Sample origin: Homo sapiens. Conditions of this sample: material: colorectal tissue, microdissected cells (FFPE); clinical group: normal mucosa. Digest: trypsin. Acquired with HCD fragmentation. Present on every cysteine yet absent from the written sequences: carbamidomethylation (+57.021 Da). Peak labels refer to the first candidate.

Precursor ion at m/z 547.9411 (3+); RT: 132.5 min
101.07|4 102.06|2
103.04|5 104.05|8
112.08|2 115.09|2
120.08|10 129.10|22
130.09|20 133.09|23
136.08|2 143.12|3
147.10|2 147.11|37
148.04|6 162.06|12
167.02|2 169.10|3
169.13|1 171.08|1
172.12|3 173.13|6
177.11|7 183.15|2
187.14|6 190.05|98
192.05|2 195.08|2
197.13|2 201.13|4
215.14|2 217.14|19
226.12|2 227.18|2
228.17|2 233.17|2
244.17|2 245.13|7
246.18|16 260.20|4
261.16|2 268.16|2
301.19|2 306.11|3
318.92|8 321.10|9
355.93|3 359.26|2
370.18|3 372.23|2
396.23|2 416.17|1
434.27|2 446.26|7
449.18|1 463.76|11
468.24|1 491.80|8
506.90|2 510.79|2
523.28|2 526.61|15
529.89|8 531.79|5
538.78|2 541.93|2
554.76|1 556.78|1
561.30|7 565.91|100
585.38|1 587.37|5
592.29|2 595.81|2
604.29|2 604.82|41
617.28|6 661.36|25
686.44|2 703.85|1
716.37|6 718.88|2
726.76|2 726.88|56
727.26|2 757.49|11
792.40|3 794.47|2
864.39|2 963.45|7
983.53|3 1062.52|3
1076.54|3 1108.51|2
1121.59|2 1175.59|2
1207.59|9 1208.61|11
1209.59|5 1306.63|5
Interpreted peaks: 147.11 [y1 +K], 246.18 [y2 +V], 173.13 [y3^2 +V], 446.26 [y8^2], 510.79 [y9^2 +E], 1121.59 [y10 +T], 561.30 [y10^2], 1208.61 [y11 +S], 604.82 [y11^2], 661.36 [y12^2 +L], 726.88 [y13^2 +M], 190.05 [b1 +[+42.0106]-M[+15.9949]], 321.10 [b2 +M], 129.10 [y1-H2O], 130.09 [y1-NH3], 228.17 [y2-H2O], 595.81 [y11-H2O^2], 370.18 [b3-CH4SO], 416.17 [b3-H2O], 162.06 [a1], 526.61 [precursor-CH4SO^3], 541.93 [precursor-H2O^3], 201.13 [internal-LS], 217.14 [internal-ML-CO], 245.13 [internal-ML], 102.06 [Imm-E], 104.05 [Imm-M], 120.08 [Imm-F]
ID: [+42.0106]-M[+15.9949]MLSTEGREGFVVK
Estimated confidence: 0.99
Modified residues: acetylation on the N-terminus and oxidation on M1; Formula: C70H116N18O23S2; Theoretical neutral mass: 1640.7902 Da; Cleavages seen: 9 of 13; Protein: Heterogeneous nuclear ribonucleoprotein H2 (HNRNPH2, P55795); Species: Homo sapiens